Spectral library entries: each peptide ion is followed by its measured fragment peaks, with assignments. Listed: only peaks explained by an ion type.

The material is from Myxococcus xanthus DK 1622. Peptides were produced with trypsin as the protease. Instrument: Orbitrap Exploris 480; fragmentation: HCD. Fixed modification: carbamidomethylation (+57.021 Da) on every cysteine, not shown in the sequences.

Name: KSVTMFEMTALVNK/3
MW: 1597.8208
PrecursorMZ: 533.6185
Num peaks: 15
261.156 59 y2
277.119 25 int. FE
360.225 50 y3
416.250 15 b4
473.309 55 y4
529.282 19 b5-H2O
544.345 75 y5
547.291 73 b5
645.394 98 y6
694.361 54 b6
758.422 16 y7-H2O
776.433 57 y7
823.405 100 b7
905.474 17 y8
954.443 23 b8
Certainty: 90%

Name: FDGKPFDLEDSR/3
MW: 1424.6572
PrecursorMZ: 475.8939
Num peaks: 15
262.151 88 y2
263.101 12 b2
301.155 6 y5-H2O(2+)
360.155 13 y3-NH3
377.179 22 y3
489.730 35 y8(2+)
506.219 31 y4
545.278 9 b5
582.289 15 y10(2+)
619.302 21 y5
639.804 27 y11(2+)
734.330 20 y6
807.364 11 b7
881.398 12 y7
978.453 100 y8
Certainty: 99%

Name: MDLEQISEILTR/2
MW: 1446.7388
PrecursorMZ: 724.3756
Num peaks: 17
258.110 6 int. EQ
276.166 9 y2
360.157 26 b3
371.192 16 int. LEQ
389.253 17 y3
489.203 16 b4
502.337 13 y4
617.263 16 b5
631.377 14 y5
718.412 100 y6
730.348 9 b6
831.495 58 y7
942.537 15 y8-NH3
959.552 60 y8
1088.594 44 y9
1201.675 9 y10
1316.695 6 y11
Certainty: 99%